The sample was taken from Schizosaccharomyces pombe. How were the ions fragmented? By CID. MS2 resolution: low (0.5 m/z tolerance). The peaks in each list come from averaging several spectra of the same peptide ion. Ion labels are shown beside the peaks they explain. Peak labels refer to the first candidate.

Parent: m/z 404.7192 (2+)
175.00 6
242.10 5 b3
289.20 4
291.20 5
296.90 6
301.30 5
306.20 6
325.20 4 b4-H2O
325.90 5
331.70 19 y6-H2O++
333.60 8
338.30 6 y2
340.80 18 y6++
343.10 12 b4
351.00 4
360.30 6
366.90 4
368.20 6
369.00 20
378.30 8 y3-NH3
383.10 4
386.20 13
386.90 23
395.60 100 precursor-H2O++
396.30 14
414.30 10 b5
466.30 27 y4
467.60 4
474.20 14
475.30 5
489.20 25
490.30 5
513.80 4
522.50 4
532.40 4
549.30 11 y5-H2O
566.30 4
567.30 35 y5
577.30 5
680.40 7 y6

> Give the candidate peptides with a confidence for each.
GALTAGYR
Match confidence: confident, 99%

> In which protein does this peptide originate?
Structural maintenance of chromosomes protein 3 (psm3, O42649), residues 653 to 660.

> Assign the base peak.
The peak at m/z 395.60 is the ion precursor-H2O++, which here means the whole peptide after loss of water.